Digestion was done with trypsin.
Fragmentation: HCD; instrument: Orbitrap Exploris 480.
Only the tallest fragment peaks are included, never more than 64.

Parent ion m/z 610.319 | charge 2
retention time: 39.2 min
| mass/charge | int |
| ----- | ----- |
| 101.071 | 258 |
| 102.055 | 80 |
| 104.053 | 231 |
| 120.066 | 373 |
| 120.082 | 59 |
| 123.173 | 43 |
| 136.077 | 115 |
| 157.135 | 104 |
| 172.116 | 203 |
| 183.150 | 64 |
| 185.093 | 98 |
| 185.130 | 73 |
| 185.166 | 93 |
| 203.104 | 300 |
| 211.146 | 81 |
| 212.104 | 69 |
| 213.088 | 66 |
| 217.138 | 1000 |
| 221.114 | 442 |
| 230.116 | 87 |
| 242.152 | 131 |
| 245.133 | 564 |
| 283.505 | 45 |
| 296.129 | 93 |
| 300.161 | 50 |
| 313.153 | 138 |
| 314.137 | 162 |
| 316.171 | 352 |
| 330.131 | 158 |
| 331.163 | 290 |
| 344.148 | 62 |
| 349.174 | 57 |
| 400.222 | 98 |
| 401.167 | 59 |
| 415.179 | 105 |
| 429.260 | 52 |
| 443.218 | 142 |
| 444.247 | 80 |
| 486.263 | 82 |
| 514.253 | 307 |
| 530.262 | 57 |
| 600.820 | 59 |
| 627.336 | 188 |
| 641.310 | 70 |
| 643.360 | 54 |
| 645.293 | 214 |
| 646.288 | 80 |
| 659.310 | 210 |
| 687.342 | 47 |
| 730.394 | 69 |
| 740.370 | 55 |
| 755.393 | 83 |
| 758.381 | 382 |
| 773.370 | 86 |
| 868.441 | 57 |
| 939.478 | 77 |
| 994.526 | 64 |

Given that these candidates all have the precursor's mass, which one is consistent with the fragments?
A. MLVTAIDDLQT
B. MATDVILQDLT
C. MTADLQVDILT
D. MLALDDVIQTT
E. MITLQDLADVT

Option D. Per candidate, the matched b and y ions number 2 for A, 1 for B, 1 for C, 8 for D and 2 for E.

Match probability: 99%
Fragment ions: 101.071 -> Q immonium, 102.055 -> y(1)-H2O, 104.053 -> M immonium, 120.066 -> y(1), 157.135 -> internal LA-CO, 185.130 -> internal LA, 203.104 -> y(2)-H2O, 212.104 -> internal QT-H2O, 217.138 -> a(2), 221.114 -> y(2), 230.116 -> internal QT, 242.152 -> internal IQ, 245.133 -> b(2), 316.171 -> b(3), 330.131 -> internal DDV, 331.163 -> y(3)-H2O, 344.148 -> internal LDD, 349.174 -> y(3), 429.260 -> b(4), 443.218 -> internal LDDV, 444.247 -> y(4)-H2O, 659.310 -> b(6), 740.370 -> b(7)-H2O, 758.381 -> b(7), 773.370 -> y(7)-H2O